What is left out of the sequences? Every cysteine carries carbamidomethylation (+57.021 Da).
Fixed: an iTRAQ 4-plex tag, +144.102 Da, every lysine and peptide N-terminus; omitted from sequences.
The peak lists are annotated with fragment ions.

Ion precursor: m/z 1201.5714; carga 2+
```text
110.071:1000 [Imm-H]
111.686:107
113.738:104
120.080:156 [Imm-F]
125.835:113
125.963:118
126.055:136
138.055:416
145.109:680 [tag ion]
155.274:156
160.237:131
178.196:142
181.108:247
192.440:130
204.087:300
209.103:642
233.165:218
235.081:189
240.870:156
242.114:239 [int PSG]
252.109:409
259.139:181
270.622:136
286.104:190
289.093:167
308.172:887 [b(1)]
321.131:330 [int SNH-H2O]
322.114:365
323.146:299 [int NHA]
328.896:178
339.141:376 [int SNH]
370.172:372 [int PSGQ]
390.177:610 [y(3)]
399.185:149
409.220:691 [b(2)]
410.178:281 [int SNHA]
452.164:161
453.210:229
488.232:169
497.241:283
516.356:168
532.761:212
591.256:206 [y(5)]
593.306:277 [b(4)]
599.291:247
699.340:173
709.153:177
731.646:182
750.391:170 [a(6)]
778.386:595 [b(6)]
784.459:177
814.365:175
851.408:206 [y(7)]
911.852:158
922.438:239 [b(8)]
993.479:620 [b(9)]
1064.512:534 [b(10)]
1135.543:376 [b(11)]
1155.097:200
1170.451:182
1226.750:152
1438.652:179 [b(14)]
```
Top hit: YTPSGQSGAAASESLFISNHAY (secure)
Calculated monoisotopic mass: 2401.1308 Da; Precursor error: -1.1 ppm; Share of listed intensity explained: 53%; Backbone bonds with an ion: 12 of 21; Protein: Fructose-bisphosphate aldolase A (Aldoa, P05064); Position in protein: 343-364; Organism: Mus musculus

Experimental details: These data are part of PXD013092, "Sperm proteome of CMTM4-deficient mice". Material from Mus musculus was analysed. Sample details: material: sperm; itraq mix: Cmtm4 knockout and wild type. Protein cleavage by trypsin. Acquired on Q Exactive.